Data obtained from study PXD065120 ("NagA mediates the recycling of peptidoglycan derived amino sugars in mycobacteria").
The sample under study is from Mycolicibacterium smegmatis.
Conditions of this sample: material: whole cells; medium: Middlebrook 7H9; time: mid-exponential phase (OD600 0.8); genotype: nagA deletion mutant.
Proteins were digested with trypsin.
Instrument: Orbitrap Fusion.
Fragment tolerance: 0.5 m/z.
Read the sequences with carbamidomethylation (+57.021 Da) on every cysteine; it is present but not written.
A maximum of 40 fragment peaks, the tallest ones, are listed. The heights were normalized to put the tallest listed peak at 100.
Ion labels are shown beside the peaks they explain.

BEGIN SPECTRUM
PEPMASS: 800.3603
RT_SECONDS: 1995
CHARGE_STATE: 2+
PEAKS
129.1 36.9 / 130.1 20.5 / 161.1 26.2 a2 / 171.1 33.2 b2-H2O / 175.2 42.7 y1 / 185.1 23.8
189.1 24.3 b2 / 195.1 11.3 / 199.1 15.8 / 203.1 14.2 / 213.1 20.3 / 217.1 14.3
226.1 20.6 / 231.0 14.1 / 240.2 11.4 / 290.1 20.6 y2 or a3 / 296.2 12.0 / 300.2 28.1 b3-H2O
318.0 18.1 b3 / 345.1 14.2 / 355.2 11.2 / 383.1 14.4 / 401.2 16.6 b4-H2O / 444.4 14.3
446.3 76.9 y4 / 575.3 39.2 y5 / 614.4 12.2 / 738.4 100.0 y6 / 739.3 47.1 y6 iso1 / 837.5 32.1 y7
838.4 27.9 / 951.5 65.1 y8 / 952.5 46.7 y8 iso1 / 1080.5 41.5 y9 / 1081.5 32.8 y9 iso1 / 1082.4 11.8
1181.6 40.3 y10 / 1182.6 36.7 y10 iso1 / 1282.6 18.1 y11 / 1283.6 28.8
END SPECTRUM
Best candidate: TSETTENVYEGVDR, confident, 99%
Elemental formula: C65H102N18O29
Calculated mass: 1598.7060 Da
Error: +0.0 ppm
Intensity explained: 69%
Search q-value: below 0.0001
Source protein: Catalase-peroxidase 2 (katG2, A0QXX7)
Order not fixed by the main ion series: T1-S2, G11-D13